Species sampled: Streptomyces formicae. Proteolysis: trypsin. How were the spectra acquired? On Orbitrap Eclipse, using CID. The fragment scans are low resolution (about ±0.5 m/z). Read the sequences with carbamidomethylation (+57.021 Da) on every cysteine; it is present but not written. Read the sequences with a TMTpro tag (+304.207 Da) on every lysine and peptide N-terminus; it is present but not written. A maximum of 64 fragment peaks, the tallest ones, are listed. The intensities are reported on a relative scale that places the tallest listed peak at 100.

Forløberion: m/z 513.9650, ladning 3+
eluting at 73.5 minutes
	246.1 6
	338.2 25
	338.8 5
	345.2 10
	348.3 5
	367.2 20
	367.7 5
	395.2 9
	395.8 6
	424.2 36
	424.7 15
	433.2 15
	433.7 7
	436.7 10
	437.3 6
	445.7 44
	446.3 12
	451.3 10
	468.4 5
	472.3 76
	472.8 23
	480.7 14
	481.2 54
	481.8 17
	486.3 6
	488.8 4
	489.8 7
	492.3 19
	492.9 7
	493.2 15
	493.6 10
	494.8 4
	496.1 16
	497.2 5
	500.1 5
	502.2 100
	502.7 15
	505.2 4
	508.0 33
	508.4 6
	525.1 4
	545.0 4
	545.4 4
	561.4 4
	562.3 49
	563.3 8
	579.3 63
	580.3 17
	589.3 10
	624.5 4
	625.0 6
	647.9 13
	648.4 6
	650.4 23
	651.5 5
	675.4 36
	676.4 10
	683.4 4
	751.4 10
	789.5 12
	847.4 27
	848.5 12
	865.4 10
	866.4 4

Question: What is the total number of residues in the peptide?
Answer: The peptide has 12 residues.

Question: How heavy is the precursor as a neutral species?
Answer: Multiplying (m/z − 1.00728) by 3 gives a neutral mass of 1538.873 Da.

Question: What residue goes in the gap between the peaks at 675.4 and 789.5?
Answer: The distance between the peaks is 114.1, which fits the residue mass of asparagine (N), 114.0.

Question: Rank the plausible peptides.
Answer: GSIINTASFVAR, high

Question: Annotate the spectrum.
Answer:
- y2, 246.1
- y3, 345.2
- y7-H2O++, 367.2
- y8++, 433.2
- b6-H2O++, 436.7
- b6++, 445.7
- b7-H2O++, 472.3
- b7++, 481.2
- y9++, 489.8
- y4, 492.3
- parent-H2O+++, 508.0
- b3, 562.3
- b3 isotope, 563.3
- y5, 579.3
- y5 isotope, 580.3
- b10++, 647.9
- y6, 650.4
- y6 isotope, 651.5
- b4, 675.4
- b4 isotope, 676.4
- b11++, 683.4
- y7, 751.4
- b5, 789.5
- y8-H2O, 847.4
- y8-H2O isotope, 848.5
- y8, 865.4
- y8 isotope, 866.4

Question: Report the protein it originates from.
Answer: 3-oxoacyl-ACP reductase (J4032_23785, A0ABY3WR21), residues 139 to 150 (other genes whose proteins hold it: 1).

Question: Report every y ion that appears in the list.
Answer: y2, y3, y4, y5, y6, y7, y8 and y9.